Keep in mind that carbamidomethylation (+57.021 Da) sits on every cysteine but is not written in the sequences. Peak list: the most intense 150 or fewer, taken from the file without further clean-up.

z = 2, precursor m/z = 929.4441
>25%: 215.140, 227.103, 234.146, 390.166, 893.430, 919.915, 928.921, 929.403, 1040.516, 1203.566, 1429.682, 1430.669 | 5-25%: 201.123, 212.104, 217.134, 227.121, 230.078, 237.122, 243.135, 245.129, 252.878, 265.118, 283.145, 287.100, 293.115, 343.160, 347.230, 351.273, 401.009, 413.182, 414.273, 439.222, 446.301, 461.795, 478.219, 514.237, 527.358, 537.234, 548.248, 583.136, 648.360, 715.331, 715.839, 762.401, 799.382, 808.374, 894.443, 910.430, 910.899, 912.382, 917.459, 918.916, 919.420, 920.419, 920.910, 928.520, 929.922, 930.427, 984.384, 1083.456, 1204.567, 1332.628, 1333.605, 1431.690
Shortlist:
* EIWPEYFMNSDVLSK, probability 99%
Molecular formula: C86H124N18O26S
Monoisotopic mass: 1856.8655 Da
Precursor error: +4.4 ppm
Share of listed intensity explained: 48%
Cleavages seen: 11 of 14
Species: Galleria mellonella
Neutral mass: 1856.874 Da
Termini: one end was not made by the enzyme
Stretches of unproven order: E1-I2, S10-D11, S14-K15
Ions assigned: 234.15 (y2), 347.23 (y3), 446.30 (y4), 648.36 (y6), 762.40 (y7), 893.43 (y8), 1040.52 (y9), 1203.57 (y10), 1332.63 (y11), 1429.68 (y12), 715.33 (y12++), 808.37 (y13++), 243.14 (b2), 799.38 (y13-H2O++), 215.14 (a2), 201.12 (internal LS), 227.10 (internal PE), 265.12 (internal EY-CO), 293.12 (internal EY), 390.17 (internal PEY), 413.18 (internal WPE), 537.23 (internal PEYF), 715.84 (y12++ iso1), 1204.57 (y10 iso1)

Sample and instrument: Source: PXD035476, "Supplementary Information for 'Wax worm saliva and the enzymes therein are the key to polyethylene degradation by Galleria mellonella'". Species sampled: Galleria mellonella. Sample conditions: material: saliva; time: larva; medium: beeswax. Digestion of the proteins employed trypsin. Instrument | Q Exactive HF.